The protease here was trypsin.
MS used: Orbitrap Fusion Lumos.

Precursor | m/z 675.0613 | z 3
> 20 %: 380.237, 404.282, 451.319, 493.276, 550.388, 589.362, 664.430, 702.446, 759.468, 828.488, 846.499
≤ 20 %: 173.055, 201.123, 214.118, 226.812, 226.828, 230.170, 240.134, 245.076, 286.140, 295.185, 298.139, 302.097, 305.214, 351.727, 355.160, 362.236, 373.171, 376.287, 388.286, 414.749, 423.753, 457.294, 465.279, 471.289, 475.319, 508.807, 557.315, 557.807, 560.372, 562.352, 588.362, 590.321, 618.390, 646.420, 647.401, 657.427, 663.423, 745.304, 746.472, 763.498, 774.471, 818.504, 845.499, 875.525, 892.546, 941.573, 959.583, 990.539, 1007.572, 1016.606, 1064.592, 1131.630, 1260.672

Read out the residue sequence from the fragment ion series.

Precursor at m/z 675.0613 and 3+, hence neutral mass 2022.162 Da.

y series | from C-terminus | start H2O + H+ (19.018):
y1 451.319: +432.301 = K(+304.21)
y2 550.388: +99.069 = V
y3 664.430: +114.042 = N
y4 763.498: +99.068 = V
y5 892.546: +129.048 = possibly E
y6 1007.572: +115.026 = D
y7 1064.592: +57.020 = G
Between the last y ion and the whole peptide (MH+): 958.58 = residues left unassigned

The b ions, taken from the N-terminus, build up from a proton (1.007):
b1 404.282: +403.275 = V with the terminal +304.21
b2 475.319: +71.037 = A
b3 589.362: +114.043 = N
b4 702.446: +113.084 = L/I
b5 759.468: +57.022 = G
b6 846.499: +87.031 = S
b7 959.583: +113.084 = L/I
b8 1016.606: +57.023 = G
b9 1131.630: +115.024 = D
b10 1260.672: +129.042 = possibly E

Putting the steps together: [TMTpro]-VANLGSLGD{129.042}VNVK[TMTpro]. This is not a full sequence. L stands for leucine or isoleucine, which have the same mass.

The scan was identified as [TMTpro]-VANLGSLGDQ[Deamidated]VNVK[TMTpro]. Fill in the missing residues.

The gap of 129.042 is Q[Deamidated], calculated 129.043.
The whole peptide comes to 2022.161 Da, against 2022.162 measured.

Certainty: confident
Interpreted peaks: y1 451.319, y2 550.388, y3 664.430, y4 763.498, y5 892.546, y6 1007.572, y7 1064.592, b1 404.282, b2 475.319, b3 589.362, b4 702.446, b5 759.468, b6 846.499, b7 959.583, b8 1016.606, b9 1131.630, b10 1260.672, y3-H2O 646.420, y3-NH3 647.401, y4-NH3 746.472, y6-NH3 990.539, b6-H2O 828.488, b7-H2O 941.573, a1 376.287, a6 818.504, int. GD 173.055, int. SL 201.123, int. VN 214.118, int. DQ[Deamidated] 245.076, int. LGD 286.140, int. GDQ[Deamidated] 302.097, int. SLGD 373.171, tag ion 305.214